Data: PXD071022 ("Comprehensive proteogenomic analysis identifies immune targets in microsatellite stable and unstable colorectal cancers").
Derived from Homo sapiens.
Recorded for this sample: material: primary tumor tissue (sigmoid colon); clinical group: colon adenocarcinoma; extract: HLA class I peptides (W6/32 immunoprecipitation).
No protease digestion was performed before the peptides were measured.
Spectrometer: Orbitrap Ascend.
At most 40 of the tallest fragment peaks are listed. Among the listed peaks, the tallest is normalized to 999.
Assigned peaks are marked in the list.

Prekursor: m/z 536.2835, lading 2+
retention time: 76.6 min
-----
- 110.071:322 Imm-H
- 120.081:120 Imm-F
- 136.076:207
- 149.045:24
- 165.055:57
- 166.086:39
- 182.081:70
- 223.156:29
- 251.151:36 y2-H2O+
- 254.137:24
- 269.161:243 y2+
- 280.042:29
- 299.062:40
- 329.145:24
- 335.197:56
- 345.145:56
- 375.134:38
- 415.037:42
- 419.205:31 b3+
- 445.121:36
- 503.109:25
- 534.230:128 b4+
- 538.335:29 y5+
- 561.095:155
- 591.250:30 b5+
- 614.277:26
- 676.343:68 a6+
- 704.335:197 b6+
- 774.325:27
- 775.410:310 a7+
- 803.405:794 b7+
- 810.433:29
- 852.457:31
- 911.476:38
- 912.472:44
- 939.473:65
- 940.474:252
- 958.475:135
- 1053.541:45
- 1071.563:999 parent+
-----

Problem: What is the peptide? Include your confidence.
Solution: RFDDGLVHL, probability 99%

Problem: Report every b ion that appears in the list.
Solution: b3, b4, b5, b6 and b7.

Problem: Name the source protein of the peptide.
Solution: Sphingosine kinase 2 (SPHK2, Q9NRA0), residues 560 to 568.

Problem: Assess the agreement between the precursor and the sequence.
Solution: Expected m/z 536.2827; deviation +1.4 ppm.